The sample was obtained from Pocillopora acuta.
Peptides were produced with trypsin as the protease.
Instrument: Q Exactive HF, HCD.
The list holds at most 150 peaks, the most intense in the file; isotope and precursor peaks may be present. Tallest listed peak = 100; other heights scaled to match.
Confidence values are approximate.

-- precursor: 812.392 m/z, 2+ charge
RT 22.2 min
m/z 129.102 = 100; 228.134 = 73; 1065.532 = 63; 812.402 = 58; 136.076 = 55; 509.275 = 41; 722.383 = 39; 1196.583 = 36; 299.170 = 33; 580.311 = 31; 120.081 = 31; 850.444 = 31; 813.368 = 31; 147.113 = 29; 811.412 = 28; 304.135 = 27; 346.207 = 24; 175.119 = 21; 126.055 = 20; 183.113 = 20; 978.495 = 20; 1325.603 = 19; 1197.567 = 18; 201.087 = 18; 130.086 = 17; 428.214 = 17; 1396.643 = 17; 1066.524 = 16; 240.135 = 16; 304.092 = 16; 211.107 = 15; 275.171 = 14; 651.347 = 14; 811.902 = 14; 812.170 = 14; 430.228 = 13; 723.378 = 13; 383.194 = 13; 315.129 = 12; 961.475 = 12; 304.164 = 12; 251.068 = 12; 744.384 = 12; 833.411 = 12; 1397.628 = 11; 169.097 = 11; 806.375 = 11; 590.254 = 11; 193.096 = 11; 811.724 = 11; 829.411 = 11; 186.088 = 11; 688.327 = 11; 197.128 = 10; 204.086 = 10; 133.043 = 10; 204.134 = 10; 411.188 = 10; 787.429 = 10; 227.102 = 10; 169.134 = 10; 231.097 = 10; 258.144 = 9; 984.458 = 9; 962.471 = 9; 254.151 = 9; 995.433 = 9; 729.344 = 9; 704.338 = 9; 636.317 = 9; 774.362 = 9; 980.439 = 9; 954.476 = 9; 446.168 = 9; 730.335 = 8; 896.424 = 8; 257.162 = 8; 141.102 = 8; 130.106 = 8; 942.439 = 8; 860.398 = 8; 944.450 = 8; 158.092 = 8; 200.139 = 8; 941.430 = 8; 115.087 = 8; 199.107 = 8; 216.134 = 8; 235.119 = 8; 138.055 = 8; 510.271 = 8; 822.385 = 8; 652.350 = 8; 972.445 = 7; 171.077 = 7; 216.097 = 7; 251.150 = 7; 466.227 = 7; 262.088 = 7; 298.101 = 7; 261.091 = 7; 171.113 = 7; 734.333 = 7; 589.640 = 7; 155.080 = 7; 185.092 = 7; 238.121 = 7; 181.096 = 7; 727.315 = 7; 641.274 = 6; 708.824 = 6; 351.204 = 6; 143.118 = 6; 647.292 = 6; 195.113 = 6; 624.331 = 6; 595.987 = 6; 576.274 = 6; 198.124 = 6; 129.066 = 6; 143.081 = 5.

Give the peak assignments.
y1 +K 147.11
y2 +Q 275.17
y3 +A 346.21
y4 +Y 509.28
y5 +A 580.31
y6 +A 651.35
y7 +A 722.38
y8 +Q 850.44
y9 +Q 978.50
y10 +S 1065.53
y11 +M 1196.58
y12 +E 1325.60
y13 +A 1396.64
b2 +LN 228.13
b3 +A 299.17
b4 +E 428.21
y1-H2O 129.10
y1-NH3 130.09
y2-H2O 257.16
y2-NH3 258.14
y8-NH3 833.41
y9-NH3 961.48
b2-NH3 211.11
b4-NH3 411.19
a2 200.14
int. AA-CO 115.09
int. AA 143.08
int. NA-CO 158.09
int. NA 186.09
int. AE 201.09
int. SQ 216.10
int. EM 261.09
int. NAE 315.13
int. NAEM 446.17
imm Y 136.08
y1-H2O isotope 130.11
y6 isotope 652.35
y9-NH3 isotope 962.47

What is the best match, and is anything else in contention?
LNAEMSQQAAAYAQK, probability 99%

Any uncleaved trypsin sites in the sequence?
None were missed.

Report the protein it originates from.
SCP domain-containing protein (pdam_00009139, A0A3M6U8B0, Pocillopora damicornis), residues 273 to 287 (shared; other genes: 1).

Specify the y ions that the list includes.
y1, y2, y3, y4, y5, y6, y7, y8, y9, y10, y11, y12 and y13.

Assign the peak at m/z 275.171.
m/z 275.171 is labelled y2, which refers to the last 2 residues (QK), charge 1+.